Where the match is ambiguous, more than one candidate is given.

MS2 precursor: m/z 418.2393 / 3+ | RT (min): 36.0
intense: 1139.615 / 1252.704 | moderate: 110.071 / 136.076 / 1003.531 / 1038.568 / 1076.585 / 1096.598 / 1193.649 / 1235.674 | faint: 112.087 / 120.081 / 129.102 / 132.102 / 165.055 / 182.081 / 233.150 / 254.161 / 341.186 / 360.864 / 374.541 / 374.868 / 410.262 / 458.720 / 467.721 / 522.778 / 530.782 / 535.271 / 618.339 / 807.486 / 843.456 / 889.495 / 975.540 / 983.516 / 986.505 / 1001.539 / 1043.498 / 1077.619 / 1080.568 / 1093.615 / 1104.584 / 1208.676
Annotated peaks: y1 at 132.102; y2 at 233.150; y9 at 1096.598; b2 at 254.161; b3 at 410.262; b7-NH3 at 889.495; b8-NH3 at 1003.531; b9-NH3 at 1104.584; precursor at 1252.704; immonium R-NH3 at 112.087
Call: RPRPWRGNTL
Match probability: 0.90
Mods: none; Elemental formula: C55H89N21O13; Theoretical neutral mass: 1251.6949 Da; Precursor mass error: +1.0 ppm; Matched intensity: 47%; Backbone bonds with an ion: 5 of 9; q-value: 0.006; Taxon: Homo sapiens

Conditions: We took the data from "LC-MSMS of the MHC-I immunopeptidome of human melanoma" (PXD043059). Sample: Homo sapiens. Sample conditions: extract: MHC class I immunoprecipitated peptides. Proteolytic digestion was not part of the sample preparation. Which instrument? orbitrap.